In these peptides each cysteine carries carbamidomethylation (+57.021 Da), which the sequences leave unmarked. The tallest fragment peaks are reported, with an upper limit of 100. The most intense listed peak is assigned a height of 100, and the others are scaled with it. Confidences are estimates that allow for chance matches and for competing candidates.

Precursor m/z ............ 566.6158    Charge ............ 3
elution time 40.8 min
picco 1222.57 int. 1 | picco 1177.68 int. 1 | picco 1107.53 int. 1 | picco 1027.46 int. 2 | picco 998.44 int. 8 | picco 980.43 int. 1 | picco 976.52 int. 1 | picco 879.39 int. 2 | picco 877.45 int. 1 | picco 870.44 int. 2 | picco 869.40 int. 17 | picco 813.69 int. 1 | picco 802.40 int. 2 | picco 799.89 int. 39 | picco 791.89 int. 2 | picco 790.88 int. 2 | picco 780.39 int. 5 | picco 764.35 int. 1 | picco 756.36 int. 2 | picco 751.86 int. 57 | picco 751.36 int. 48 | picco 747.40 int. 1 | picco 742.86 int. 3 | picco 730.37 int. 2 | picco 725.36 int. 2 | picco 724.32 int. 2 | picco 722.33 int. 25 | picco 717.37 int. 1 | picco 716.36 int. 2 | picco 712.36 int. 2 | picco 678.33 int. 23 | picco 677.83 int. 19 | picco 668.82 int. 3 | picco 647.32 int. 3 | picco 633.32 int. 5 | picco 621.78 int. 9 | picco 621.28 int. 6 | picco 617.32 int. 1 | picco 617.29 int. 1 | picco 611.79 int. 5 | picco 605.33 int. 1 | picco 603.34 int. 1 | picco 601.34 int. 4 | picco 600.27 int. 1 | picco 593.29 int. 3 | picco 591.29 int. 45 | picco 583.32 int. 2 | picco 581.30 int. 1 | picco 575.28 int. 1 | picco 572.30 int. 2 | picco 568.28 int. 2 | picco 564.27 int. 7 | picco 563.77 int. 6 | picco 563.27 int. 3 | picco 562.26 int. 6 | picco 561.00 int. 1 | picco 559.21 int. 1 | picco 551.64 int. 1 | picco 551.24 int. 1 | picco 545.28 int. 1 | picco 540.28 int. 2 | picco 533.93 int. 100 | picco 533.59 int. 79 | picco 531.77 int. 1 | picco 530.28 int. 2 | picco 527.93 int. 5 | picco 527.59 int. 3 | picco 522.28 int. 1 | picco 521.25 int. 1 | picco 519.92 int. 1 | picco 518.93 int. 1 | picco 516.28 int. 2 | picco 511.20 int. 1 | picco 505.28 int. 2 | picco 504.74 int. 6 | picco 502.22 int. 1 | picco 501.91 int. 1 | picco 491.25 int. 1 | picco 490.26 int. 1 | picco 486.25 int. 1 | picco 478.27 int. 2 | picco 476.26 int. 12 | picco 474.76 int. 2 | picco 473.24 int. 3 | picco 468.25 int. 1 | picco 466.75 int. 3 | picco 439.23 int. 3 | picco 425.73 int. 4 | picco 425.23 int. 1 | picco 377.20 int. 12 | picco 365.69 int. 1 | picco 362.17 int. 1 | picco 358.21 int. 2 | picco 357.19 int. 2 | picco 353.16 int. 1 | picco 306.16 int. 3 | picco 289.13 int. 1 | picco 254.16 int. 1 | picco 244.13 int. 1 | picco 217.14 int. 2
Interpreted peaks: [(306.16, "y2"), (377.20, "y3"), (476.26, "y4"), (591.29, "y5"), (722.33, "y6"), (869.40, "y7"), (998.44, "y8"), (563.77, "y9++"), (621.28, "y10++"), (677.83, "y11++"), (751.36, "y12++"), (799.89, "y13++"), (533.59, "y13+++"), (572.30, "b5"), (976.52, "b8"), (1222.57, "b10"), (611.79, "b10++"), (289.13, "y2-NH3"), (353.16, "y6-NH3++"), (980.43, "y8-H2O"), (668.82, "y11-H2O++"), (790.88, "y13-H2O++"), (358.21, "internal-PFL"), (473.24, "internal-PFLD"), (601.34, "internal-PFLDK"), (730.37, "internal-PFLDKE"), (533.93, "y13+++ isotope"), (564.27, "y9++ isotope"), (678.33, "y11++ isotope"), (751.86, "y12++ isotope")]
What it could be:
1. VPFLDKEFMDVAMR, 99%
PTMs: none
Theoretical neutral mass: 1696.8317 Da
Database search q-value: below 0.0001
Observed mass: 1696.826 Da

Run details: The sample is from Flavobacterium sp. F52. Sample conditions: strain: DSM2064 (UW101); material: whole cells; medium: minimal A medium with xyloglucan. Peptides were produced with trypsin as the protease. MS/MS acquired on Orbitrap Fusion.